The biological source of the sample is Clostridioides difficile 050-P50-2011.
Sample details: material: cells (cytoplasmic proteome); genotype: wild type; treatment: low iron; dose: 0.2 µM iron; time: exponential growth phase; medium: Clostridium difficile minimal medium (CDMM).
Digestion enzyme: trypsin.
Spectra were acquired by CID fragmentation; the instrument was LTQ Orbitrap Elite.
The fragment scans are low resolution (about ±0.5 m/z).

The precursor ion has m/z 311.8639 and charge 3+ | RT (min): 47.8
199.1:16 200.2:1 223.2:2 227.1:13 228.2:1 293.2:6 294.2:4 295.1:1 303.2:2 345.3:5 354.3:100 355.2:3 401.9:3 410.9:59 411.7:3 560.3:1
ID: ILFDKLGK
ID confidence: 0.99
Also possible: nothing close
Modified residues: none
Calculated monoisotopic mass: 932.5695 Da
Measured neutral mass: 932.570 Da
Order not fixed by the main ion series: D4-K8
Ions assigned: 199.1 -> a2; 227.1 -> b2; 345.3 -> y6-H2O 2+; 354.3 -> y6 2+; 401.9 -> y7-H2O 2+; 410.9 -> y7 2+; 560.3 -> y5